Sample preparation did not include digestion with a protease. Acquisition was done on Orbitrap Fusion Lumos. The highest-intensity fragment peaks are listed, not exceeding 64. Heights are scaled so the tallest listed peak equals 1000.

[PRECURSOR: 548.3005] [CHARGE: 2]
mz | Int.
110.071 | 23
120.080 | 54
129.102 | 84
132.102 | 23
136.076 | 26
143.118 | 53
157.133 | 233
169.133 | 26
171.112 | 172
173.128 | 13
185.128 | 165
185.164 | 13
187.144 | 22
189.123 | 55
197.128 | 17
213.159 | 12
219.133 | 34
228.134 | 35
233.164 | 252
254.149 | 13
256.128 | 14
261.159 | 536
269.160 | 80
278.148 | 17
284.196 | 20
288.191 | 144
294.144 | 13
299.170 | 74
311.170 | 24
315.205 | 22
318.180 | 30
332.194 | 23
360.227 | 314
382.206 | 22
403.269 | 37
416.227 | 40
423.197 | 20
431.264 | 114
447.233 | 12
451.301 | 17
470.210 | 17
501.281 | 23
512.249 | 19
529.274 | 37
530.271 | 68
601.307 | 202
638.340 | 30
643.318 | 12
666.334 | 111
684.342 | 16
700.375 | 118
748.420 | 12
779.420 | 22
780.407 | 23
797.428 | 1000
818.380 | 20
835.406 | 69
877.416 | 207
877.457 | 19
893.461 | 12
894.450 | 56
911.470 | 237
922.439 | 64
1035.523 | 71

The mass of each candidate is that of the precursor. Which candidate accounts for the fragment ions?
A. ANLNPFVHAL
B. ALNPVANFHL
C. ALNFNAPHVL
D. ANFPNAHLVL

Answer: B
A count of matched b and y ions gives 5 for A, 10 for B, 5 for C and 1 for D.

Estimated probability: 99%
Peak labels: 797.428 [y7] | 911.470 [y8] | 157.133 [a2] | 601.307 [y5] | 171.112 [internal-VA] | 185.128 [b2] | 700.375 [y6] | 666.334 [internal-PVANFH] | 269.160 [y2] | 299.170 [b3] | 530.271 [y4] | 894.450 [y8-NH3] | 120.080 [immonium F] | 143.118 [internal-VA-CO] | 416.227 [y3] | 529.274 [internal-PVANF] | 228.134 [internal-LN] | 169.133 [internal-PV-CO] | 311.170 [internal-NPV] | 132.102 [y1] | 110.071 [immonium H] | 780.407 [y7-NH3] | 382.206 [internal-NPVA] | 197.128 [internal-PV] | 470.210 [internal-ANFH]